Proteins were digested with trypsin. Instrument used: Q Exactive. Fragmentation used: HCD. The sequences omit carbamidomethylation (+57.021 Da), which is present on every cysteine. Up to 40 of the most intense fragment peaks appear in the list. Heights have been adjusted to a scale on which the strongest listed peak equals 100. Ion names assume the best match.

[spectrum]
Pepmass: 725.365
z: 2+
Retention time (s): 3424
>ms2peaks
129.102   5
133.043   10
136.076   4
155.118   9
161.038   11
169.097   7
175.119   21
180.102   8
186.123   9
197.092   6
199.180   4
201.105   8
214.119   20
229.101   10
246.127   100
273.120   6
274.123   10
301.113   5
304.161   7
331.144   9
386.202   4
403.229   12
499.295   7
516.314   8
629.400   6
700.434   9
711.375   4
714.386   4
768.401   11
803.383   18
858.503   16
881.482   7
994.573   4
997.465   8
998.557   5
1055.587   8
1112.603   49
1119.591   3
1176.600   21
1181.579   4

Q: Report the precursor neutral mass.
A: Neutral mass: 1448.715 Da; formula: (m/z − 1.00728) × 2.

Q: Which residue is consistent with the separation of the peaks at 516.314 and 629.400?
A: Delta = 113.086; match: leucine or isoleucine (L/I) (residue mass 113.084).

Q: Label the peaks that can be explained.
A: 175.119 is y1 | 304.161 is y2 | 403.229 is y3 | 516.314 is y4 | 629.400 is y5 | 700.434 is y6 | 858.503 is y8 | 1119.591 is y11 | 1176.600 is y12 | 274.123 is b2 | 331.144 is b3 | 386.202 is y3-NH3 | 998.557 is y10-CH4SO | 1055.587 is y11-CH4SO | 1112.603 is y12-CH4SO | 133.043 is a1 | 246.127 is a2

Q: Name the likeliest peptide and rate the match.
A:
1. CIGGGM[+15.9949]GTALIVER (confidence 0.99)